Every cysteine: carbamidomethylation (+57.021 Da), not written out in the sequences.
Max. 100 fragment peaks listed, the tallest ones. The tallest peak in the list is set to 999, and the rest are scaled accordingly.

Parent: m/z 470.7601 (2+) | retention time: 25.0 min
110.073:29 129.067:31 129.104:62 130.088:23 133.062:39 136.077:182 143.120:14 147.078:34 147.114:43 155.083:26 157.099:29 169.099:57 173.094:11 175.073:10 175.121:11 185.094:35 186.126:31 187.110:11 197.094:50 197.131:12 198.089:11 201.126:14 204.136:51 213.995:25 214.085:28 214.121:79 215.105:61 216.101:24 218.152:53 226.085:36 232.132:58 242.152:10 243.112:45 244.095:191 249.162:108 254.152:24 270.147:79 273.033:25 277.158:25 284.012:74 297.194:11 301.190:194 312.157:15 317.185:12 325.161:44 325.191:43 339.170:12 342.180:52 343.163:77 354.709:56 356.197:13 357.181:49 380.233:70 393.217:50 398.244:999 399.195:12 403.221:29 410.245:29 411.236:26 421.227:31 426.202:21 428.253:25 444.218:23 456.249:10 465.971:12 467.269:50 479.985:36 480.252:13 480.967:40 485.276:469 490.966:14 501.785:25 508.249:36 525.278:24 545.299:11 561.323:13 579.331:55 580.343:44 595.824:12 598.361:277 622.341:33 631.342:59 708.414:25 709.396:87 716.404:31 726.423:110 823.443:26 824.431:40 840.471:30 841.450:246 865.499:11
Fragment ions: 398.244: y4, 485.276: y5, 598.361: y6, 841.450: y8, 301.190: y3, 244.095: int(N[+0.9840]Q), 726.423: y7, 709.396: y7-NH3, 343.163: b3, 380.233: y4-H2O, 129.104: y1-H2O, 215.105: b2, 354.709: y7-H2O²⁺, 204.136: y2, 467.269: y5-H2O, 197.094: b2-H2O, 357.181: int(N[+0.9840]QL), 147.114: y1, 185.094: int(SP), 421.227: y8²⁺, 186.126: y2-H2O, 157.099: int(SP-CO), 823.443: y8-H2O, 155.083: int(PG), 428.253: a4, 708.414: y7-H2O, 216.101: int(N[+0.9840]Q-CO), 130.088: y1-NH3, 201.126: int(LS), 339.170: int(SPPG), 187.110: a2, 242.152: int(QL), 456.249: b4
Top hit: VN[+0.9840]QLSPPGK (0.98)
Modified residues: deamidation on N2; Formula: C41H69N11O14; Calculated monoisotopic mass: 939.5025 Da; Matched intensity: 63%; Bonds covered: 8 of 8; Species: Homo sapiens; Measured neutral mass: 939.506 Da

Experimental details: The biological source of the sample is Homo sapiens. For digestion, trypsin was used. Fragmentation = HCD.